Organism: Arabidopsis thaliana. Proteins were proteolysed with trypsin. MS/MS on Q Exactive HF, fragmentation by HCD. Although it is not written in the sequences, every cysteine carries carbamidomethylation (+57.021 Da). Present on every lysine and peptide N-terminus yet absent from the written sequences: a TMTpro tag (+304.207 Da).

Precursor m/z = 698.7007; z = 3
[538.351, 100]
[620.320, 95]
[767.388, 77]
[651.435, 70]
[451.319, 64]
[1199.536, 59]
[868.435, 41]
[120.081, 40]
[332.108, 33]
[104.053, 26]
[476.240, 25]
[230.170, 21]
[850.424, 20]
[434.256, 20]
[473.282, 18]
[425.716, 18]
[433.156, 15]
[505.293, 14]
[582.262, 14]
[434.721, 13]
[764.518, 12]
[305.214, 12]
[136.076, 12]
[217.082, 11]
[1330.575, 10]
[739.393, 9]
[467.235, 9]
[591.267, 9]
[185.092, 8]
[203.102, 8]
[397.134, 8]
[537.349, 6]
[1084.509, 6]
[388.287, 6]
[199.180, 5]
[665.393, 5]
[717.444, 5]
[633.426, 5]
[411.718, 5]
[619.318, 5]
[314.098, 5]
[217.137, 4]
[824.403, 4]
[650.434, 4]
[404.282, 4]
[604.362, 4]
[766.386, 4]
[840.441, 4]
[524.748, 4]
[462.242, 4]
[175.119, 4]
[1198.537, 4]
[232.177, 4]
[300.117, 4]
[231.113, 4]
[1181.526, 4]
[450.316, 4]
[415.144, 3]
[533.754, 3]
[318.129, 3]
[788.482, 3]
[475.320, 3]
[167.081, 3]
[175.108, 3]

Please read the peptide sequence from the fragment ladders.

Precursor m/z = 698.7007, charge = 3+, neutral mass = 2093.080 Da.

The y ions, taken from the C-terminus, build up from water plus a proton (19.018):
y1 451.319: +432.301 = K(+304.21)
y2 538.351: +87.032 = S
y3 651.435: +113.084 = L/I
y4 764.518: +113.083 = L/I
From the last y ion to the intact peptide (MH+): 1329.57 = residues left unassigned

b series read N-terminus first; origin at a proton (1.007):
b1 434.256: +433.249 = E with the terminal +304.21
b2 505.293: +71.037 = A
b3 620.320: +115.027 = D
b4 767.388: +147.068 = F
b5 868.435: +101.047 = T
b7 1084.509: +216.074 = possibly D + T, or E + S (order not shown)
b8 1199.536: +115.027 = D
b9 1330.575: +131.039 = M

Sequence with mass gaps: EADFT[216.074]DMLLSK. L is written for L/I.

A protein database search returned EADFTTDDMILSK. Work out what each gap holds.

Gap 216.074 -> TD (216.075)
The whole peptide comes to 2093.085 Da, against 2093.080 measured.

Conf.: 0.99
Identified fragments:
ion	m/z
Imm-M	104.053
Imm-F	120.081
int TT-CO	175.108
int TT-H2O	185.092
int TT	203.102
int TD	217.082
int TTD-H2O	300.117
whole tag	305.214
int TDD-H2O	314.098
int TTD	318.129
int TDD	332.108
int TTDD	433.156
b1	434.256
y1	451.319
b2	505.293
y2	538.351
b3	620.320
y3-H2O	633.426
y3	651.435
a4	739.393
y4	764.518
b4	767.388
a5	840.441
b5-H2O	850.424
b5	868.435
b7	1084.509
b8-H2O	1181.526
b8	1199.536
b9	1330.575